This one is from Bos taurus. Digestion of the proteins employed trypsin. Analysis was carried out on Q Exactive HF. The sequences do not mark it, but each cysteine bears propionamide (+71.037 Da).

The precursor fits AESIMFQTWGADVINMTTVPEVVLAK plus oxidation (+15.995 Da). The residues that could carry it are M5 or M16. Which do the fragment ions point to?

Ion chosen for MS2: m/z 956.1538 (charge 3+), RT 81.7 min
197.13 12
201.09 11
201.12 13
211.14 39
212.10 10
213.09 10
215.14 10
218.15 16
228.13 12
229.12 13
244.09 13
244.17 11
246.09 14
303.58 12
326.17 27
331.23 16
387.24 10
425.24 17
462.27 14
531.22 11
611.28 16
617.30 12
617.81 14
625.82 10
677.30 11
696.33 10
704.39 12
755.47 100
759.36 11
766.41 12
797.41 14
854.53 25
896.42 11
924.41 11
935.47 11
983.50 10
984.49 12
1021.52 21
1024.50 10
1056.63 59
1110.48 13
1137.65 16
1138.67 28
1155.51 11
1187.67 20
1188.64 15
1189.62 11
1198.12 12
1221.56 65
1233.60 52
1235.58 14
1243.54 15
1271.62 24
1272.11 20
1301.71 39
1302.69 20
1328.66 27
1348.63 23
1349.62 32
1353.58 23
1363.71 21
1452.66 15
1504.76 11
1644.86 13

When tested against y11 at 1187.67, y12 at 1301.71 and b12 at 1353.58, the placement at M5 holds and the placement at M16 does not. M5 bears the modification, and the peptide is AESIM[+15.9949]FQTWGADVINMTTVPEVVLAK.

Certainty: firm, 99%
Peak assignments: b2 = 201.09 | y2-17 = 201.12 | y2 = 218.15 | internal GAD = 244.09 | internal VPE = 326.17 | y3 = 331.23 | internal VPEV = 425.24 | b6-18 = 677.30 | y7 = 755.47 | y8 = 854.53 | b8 = 924.41 | y10 = 1056.63 | b9 = 1110.48 | y11 = 1187.67 | y12 = 1301.71 | b12 = 1353.58 | b13 = 1452.66